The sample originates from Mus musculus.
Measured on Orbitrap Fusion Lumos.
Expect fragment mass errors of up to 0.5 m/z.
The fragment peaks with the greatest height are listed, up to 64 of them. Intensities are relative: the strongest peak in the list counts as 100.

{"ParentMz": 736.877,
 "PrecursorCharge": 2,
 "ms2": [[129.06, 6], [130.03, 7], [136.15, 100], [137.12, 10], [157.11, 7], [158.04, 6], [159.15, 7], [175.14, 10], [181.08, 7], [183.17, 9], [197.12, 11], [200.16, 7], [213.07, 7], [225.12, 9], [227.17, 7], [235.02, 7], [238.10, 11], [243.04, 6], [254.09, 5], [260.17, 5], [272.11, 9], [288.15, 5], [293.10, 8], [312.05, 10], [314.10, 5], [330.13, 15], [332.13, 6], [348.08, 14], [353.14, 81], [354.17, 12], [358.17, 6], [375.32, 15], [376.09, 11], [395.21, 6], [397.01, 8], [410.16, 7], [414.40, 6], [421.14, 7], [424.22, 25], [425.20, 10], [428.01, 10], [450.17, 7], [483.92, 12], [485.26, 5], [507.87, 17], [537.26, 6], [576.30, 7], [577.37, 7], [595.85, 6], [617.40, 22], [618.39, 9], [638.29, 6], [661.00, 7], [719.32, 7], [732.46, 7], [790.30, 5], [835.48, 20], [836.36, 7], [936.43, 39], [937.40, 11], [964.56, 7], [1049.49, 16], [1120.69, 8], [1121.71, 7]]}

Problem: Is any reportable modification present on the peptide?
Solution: Affirmative: cyclisation to pyroglutamate on the N-terminus.

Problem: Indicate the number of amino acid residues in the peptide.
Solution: 13 amino acid residues.

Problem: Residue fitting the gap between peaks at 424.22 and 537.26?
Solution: Delta = 113.04; match: leucine or isoleucine (L/I) (residue mass 113.08).

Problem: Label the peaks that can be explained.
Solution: 157.11 -> y1-H2O, 175.14 -> y1, 197.12 -> a2, 225.12 -> b2, 288.15 -> y2, 353.14 -> b3, 354.17 -> b3 M+1, 358.17 -> y3-NH3, 375.32 -> y3, 424.22 -> b4, 425.20 -> b4 M+1, 537.26 -> b5, 617.40 -> y5, 618.39 -> y5 M+1, 638.29 -> b6, 732.46 -> y6, 835.48 -> y7, 836.36 -> y7 M+1, 936.43 -> y8, 937.40 -> y8 M+1, 1049.49 -> y9, 1120.69 -> y10, 1121.71 -> y10 M+1

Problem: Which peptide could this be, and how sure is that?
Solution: (pyro)-QLQALTCDLESLR
Probability correct: 99%
Next best: none found

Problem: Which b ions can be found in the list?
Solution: b2, b3, b4, b5 and b6.

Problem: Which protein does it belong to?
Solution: Glial fibrillary acidic protein (Gfap, P03995), residues 285 to 297.

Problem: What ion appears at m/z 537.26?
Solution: m/z 537.26 represents b5, namely the first 5 residues (QLQAL), charge 1+.